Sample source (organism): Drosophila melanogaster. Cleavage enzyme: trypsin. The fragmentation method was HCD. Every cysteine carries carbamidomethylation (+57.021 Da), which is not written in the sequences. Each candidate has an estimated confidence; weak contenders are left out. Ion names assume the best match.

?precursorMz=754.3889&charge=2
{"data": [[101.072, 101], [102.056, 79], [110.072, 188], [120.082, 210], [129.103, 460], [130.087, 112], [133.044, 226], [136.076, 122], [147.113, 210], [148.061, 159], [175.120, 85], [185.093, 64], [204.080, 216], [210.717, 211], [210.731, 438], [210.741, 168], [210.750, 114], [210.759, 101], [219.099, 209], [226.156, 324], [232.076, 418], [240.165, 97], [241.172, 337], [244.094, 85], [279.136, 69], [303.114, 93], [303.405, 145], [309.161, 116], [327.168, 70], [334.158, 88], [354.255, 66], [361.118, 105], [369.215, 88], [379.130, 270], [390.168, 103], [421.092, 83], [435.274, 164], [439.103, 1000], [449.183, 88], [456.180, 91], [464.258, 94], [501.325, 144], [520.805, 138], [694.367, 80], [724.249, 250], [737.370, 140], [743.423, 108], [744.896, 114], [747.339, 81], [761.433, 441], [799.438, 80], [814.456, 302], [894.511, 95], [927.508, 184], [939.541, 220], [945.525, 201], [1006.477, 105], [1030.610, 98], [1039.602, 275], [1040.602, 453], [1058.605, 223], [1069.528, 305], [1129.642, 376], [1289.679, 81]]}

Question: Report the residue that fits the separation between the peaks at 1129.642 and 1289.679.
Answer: The distance between the peaks is 160.037, which fits the residue mass of cysteine (C) with carbamidomethylation, 160.031.

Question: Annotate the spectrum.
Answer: 148.061: y1; 219.099: y2; 379.130: y3; 747.339: y7; 435.274: b4; 761.433: b7; 945.525: b9; 1058.605: b10; 1129.642: b11; 1289.679: b12; 361.118: y3-H2O; 743.423: b7-H2O; 927.508: b9-H2O; 464.258: b9-H2O^2; 1040.602: b10-H2O; 520.805: b10-H2O^2; 1030.610: a10; 303.114: internal ACA; 327.168: internal PTQ; 369.215: internal PSLA; 101.072: imm(Q); 102.056: imm(E); 110.072: imm(H); 133.044: imm(C(cam))

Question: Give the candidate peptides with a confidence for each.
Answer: LLAHPTQPSLACAE - very high, 99%

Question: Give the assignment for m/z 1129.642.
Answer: m/z 1129.642 corresponds to b11, i.e. the first 11 residues (LLAHPTQPSLA), charge 1+.